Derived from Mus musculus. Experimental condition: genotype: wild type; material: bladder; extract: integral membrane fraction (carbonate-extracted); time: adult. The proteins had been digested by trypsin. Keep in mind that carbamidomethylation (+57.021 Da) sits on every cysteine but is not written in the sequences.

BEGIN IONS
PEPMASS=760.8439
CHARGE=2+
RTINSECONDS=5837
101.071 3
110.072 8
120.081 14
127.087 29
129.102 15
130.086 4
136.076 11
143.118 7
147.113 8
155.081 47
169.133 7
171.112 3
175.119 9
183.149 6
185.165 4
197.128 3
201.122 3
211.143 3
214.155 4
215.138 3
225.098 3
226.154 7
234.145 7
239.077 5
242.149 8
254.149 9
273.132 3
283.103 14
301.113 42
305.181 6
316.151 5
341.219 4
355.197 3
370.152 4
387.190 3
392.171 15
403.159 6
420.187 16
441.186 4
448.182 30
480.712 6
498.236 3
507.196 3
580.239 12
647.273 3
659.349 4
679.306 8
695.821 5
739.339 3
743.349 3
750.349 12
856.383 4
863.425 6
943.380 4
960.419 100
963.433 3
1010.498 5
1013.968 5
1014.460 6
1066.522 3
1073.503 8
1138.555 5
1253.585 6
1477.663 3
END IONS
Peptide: (+27.99)-TGNFIPINEDGCR - 85%
PTMs: formylation on the N-terminus | Elemental formula: C63H97N19O23S | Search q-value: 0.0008 | Source protein: Uroplakin-1a (Upk1a, Q9D132) | Protein's organism: Mus musculus | Order not shown by the fragments: T1-N3, P6-E9, G11-C12
Peak assignments: 175.119: y1 | 392.171: y3 | 507.196: y4 | 960.419: y8 | 480.712: y8 2+ | 1073.503: y9 | 301.113: b3 | 448.182: b4 | 283.103: b3-H2O | 420.187: a4 | 183.149: IP-CO internal | 211.143: IP internal | 120.081: Imm-F